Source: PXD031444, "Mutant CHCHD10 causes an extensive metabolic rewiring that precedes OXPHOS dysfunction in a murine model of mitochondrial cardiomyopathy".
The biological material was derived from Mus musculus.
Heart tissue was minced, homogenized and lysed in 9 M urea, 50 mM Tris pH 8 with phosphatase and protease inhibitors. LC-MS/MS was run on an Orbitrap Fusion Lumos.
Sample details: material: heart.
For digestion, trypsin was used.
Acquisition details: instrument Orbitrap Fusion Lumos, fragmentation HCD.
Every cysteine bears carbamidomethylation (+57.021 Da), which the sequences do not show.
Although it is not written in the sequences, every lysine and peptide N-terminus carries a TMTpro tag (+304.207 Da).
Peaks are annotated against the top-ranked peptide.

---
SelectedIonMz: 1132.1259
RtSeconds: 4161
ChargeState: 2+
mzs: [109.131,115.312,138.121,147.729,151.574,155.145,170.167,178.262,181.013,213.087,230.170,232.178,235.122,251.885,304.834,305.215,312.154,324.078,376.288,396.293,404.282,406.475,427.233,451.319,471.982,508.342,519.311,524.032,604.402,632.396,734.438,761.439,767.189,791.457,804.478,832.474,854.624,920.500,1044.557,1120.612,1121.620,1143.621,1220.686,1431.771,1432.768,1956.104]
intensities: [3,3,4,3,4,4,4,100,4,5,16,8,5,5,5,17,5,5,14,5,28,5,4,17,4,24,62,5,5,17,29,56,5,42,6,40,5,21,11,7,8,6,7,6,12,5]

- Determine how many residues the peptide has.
  The peptide has 16 residues.

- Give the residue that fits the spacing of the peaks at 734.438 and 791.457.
  The gap comes to 57.019. The residue that fits is glycine (G), residue mass 57.021.

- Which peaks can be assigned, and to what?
  213.087 internal-PD | 305.215 cleaved tag | 312.154 internal-PDV | 376.288 a1 | 404.282 b1 | 451.319 y1 | 508.342 y2 | 519.311 b2 | 604.402 a3 | 632.396 b3 | 734.438 y4 | 761.439 b4 | 791.457 y5 | 804.478 a5 | 832.474 b5 | 920.500 y6 | 1044.557 b7 | 1120.612 y8 | 1121.620 y8 13C | 1143.621 b8 | 1431.771 y11

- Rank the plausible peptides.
  1. VDIEAPDVSIEGPEGK | 0.99

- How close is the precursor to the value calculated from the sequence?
  The expected m/z is 1132.1193, making the error +5.8 ppm.

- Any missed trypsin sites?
  No site was missed.

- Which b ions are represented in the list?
  b1, b2, b3, b4, b5, b7 and b8.

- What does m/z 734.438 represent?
  That's y4 at m/z 734.438, in other words the last 4 residues (PEGK), charge 1+.